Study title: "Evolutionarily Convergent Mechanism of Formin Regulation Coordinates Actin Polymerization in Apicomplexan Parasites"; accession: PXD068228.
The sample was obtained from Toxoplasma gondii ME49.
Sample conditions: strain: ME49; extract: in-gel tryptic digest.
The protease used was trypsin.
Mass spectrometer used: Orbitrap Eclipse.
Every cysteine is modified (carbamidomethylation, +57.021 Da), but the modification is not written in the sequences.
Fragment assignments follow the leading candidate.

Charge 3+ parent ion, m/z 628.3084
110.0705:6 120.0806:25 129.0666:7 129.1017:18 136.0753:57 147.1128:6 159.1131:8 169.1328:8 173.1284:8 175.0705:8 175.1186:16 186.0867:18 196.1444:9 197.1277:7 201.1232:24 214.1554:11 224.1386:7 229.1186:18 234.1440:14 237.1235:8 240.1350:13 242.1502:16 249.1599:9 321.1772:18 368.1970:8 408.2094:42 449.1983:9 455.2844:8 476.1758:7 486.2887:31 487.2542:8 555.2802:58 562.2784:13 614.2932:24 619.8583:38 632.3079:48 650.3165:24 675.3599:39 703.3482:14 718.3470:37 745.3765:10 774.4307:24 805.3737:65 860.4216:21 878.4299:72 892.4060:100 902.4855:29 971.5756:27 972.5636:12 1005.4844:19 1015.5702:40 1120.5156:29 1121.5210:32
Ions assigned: Imm-F 120.0806, internal GA 129.0666, y1-H2O 129.1017, Imm-Y 136.0753, y1 147.1128, internal LS-CO 173.1284, internal SS 175.0705, internal LS 201.1232, internal ID 229.1186, y2 234.1440, b2-H2O 240.1350, y3 321.1772, b4-H2O 368.1970, y4 408.2094, b5 487.2542, y5 555.2802, b6-H2O 632.3079, b6 650.3165, y6 718.3470, y7 805.3737, b8-H2O 860.4216, b8 878.4299, y8 892.4060, y9 1005.4844, y10 1120.5156, y10 M+1 1121.5210
Best match: EKGATYIDLSSYFSSSK - 99%
Modifications: none | Molecular formula: C84H127N19O30 | Precursor mass error: +2.0 ppm | Matched intensity: 63% | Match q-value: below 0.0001 | Protein match: Microtubule-binding protein (TGME49_249990, A0A125YQ73) | Residues: 368-384 | Precursor neutral mass: 1881.903 Da | Residues the ladder does not order: E1-T5